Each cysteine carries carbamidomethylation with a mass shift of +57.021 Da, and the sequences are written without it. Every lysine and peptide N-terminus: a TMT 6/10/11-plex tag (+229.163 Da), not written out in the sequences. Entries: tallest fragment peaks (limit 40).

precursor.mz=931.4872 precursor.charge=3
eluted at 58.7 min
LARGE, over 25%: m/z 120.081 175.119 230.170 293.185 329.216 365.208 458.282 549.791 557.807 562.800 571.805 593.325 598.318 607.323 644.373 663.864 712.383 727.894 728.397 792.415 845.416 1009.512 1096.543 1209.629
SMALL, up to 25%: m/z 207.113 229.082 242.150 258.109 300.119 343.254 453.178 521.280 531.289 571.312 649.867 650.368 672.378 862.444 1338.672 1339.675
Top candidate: LDRDPASGTALQEISFW[+31.9898]LNLER (probable)
PTMs: dioxidation on W17
Formula: C120[13C]4H195N32[15N]O40
Calculated monoisotopic mass: 2791.4344 Da
Mass error: +1.9 ppm
Explained intensity: 78%
Protein: Cytoplasmic dynein 1 heavy chain 1 (Dync1h1, Q9JHU4)
Residues: 260-281
Order not fixed by the main ion series: R3-D4, P5-G8, N19-E21
Ions assigned: [(607.323, "b10++"), (175.119, "y1"), (571.805, "b9++"), (365.208, "b4++"), (1096.543, "y8"), (728.397, "b12++ iso1"), (727.894, "b12++"), (458.282, "b2"), (845.416, "y6-NH3"), (663.864, "b11++"), (230.170, "tag ion"), (712.383, "b4-NH3"), (792.415, "b13++"), (562.800, "b9-H2O++"), (120.081, "imm. F"), (1209.629, "y9"), (598.318, "b10-H2O++"), (644.373, "y5"), (1009.512, "y7"), (531.289, "y4"), (1339.675, "y10 iso1"), (521.280, "b8++"), (1338.672, "y10"), (862.444, "y6"), (453.178, "int(SFW[+31.9898])"), (242.150, "int(LQ)"), (258.109, "int(QE)"), (343.254, "b1")]

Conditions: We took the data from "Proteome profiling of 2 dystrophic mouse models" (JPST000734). Species sampled: Mus musculus. Digestion of the proteins employed trypsin. Instrument: Q Exactive, HCD.